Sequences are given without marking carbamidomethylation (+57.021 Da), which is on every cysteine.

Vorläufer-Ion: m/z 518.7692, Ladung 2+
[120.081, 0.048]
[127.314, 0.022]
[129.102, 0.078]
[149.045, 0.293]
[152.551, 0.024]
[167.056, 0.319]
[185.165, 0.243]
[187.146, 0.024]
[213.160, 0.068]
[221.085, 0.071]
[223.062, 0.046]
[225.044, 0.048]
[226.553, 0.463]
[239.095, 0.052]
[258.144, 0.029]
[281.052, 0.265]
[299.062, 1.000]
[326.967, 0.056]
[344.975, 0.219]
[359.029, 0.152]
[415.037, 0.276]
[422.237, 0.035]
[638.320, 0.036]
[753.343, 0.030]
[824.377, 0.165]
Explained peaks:
Imm-F: 120.081
y1-H2O: 129.102
a2: 185.165
b2: 213.160
y2-NH3: 258.144
y3: 422.237
y5: 638.320
y6: 753.343
y7: 824.377
Match: IVADSEFQK [confident]
Precursor error: +0.2 ppm
Matched intensity: 18%
Cleavages seen: 4 of 8
Taxon: Fervidobacterium pennivorans
Neutral mass: 1035.524 Da
Residues the ladder does not order: I1-V2, S5-E6, F7-K9

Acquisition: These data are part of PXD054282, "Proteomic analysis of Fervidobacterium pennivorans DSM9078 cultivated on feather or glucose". Origin (species): Fervidobacterium pennivorans DSM 9078. Protease: trypsin. Measured on Orbitrap Exploris 480.